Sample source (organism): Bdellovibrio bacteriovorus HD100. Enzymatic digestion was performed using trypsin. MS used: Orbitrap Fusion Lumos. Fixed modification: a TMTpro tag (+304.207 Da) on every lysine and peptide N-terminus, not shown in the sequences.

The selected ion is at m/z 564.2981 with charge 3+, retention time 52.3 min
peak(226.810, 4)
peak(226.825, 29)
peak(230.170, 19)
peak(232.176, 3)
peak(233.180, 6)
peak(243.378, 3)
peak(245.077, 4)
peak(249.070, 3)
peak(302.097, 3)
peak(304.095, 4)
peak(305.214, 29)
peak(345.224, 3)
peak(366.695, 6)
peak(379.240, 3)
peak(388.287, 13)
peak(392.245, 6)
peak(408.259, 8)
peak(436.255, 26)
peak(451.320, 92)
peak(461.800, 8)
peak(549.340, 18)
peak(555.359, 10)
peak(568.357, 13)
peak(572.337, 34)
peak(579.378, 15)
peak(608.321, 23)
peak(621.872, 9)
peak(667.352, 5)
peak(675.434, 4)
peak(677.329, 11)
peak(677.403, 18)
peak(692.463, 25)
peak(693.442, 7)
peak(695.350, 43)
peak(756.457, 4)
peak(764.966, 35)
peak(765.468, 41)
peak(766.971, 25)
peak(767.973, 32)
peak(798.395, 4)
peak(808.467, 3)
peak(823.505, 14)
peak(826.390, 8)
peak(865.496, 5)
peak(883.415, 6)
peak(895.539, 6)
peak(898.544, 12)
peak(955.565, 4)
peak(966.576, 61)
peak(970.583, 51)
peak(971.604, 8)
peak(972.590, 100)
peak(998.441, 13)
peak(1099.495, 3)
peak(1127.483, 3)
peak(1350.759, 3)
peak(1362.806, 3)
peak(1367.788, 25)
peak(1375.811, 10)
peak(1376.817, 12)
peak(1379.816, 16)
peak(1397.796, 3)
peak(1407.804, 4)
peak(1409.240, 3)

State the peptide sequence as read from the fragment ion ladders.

Precursor m/z 564.2981 at 3+ works out to 1689.872 Da neutral mass.

y series from the C-terminal end, starting value H2O + H+ (19.018):
y1 451.320: +432.302 = K(+304.21)
y3 693.442: +242.122 = tentatively E + L/I, order unknown
y4 808.467: +115.025 = D
y5 865.496: +57.029 = G
Last y ion to whole peptide (MH+): 825.38 = a gap, not read here

b series, read from the N-terminus, starting from a proton (1.007):
b1 392.245: +391.238 = S with the terminal +304.21
b3 608.321: +216.076 = tentatively C + L/I, or D + T, or E + S, order unknown
b4 695.350: +87.029 = S
b5 826.390: +131.040 = M
b6 883.415: +57.025 = G
b7 998.441: +115.026 = D
b8 1127.483: +129.042 = E
Delta mass, final b ion to full peptide (MH+ minus water): 545.39 = tentatively K(+304.21) + L/I, order unknown

Across the two ladders, b 1127.483 to the complement of y 451.320: 113.08 = L/I

Putting the steps together: S[216.076 Da]SMGDELK. This is not a full sequence. L is written for L/I.

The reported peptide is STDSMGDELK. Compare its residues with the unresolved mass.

TD weighs 216.075, for the gap of 216.076.
Peptide mass: 1689.874 Da (calculated).

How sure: 99%
Ions assigned:
m/z 451.320: y1+
m/z 693.442: y3+
m/z 808.467: y4+
m/z 865.496: y5+
m/z 392.245: b1+
m/z 608.321: b3+
m/z 695.350: b4+
m/z 826.390: b5+
m/z 883.415: b6+
m/z 998.441: b7+
m/z 1127.483: b8+
m/z 675.434: y3-H2O+
m/z 667.352: a4+
m/z 798.395: a5+
m/z 1099.495: a8+
m/z 302.097: internal GDE
m/z 304.095: internal MGD
m/z 305.214: intact tag